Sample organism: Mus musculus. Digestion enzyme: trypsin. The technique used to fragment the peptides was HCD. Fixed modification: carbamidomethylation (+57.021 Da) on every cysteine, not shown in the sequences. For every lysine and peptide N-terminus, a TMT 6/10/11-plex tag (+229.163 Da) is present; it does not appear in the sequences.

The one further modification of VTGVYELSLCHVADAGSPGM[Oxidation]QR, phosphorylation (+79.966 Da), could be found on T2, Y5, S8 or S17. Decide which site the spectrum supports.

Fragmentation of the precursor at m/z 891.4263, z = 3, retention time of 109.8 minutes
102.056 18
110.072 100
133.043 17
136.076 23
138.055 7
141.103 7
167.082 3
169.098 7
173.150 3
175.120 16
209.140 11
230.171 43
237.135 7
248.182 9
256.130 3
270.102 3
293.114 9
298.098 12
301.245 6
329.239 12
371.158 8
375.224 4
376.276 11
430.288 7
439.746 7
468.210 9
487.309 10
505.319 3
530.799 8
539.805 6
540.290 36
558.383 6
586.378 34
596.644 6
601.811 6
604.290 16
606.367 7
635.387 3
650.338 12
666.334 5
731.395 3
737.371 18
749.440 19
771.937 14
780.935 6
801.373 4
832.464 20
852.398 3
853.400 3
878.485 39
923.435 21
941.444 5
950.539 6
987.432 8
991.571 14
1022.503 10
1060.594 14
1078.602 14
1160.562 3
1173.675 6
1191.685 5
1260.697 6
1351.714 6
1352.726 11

Judged by b8+ at 1078.602, b9+ at 1191.685 and b10+ at 1351.714, the fit is to S17 and not to S8. Supporting ion data: b5+ at 749.440, b6+ at 878.485 and b8+ at 1078.602. Fit: S17, not Y5. The ions b4+ at 586.378, b5+ at 749.440 and b6+ at 878.485 fit S17 and not T2. It sits on S17: VTGVYELSLCHVADAGS[Phospho]PGM[Oxidation]QR.

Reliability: 99%
Matched peaks: [(102.06, "imm(E)"), (110.07, "imm(H)"), (133.04, "imm(C(cam))"), (136.08, "imm(Y)"), (175.12, "y1+"), (209.14, "HV-CO internal"), (230.17, "tag ion"), (237.14, "HV internal"), (270.10, "CH-CO internal"), (293.11, "YE internal"), (298.10, "CH internal"), (301.25, "a1+"), (329.24, "b1+"), (430.29, "b2+"), (487.31, "b3+"), (540.29, "y5-CH4SO+"), (558.38, "a4+"), (586.38, "b4+"), (604.29, "y5+"), (749.44, "b5+"), (801.37, "y8-H3PO4+"), (878.49, "b6+"), (987.43, "y10-H3PO4+"), (991.57, "b7+"), (1060.59, "b8-H2O+"), (1078.60, "b8+"), (1173.68, "b9-H2O+"), (1191.69, "b9+"), (1351.71, "b10+")]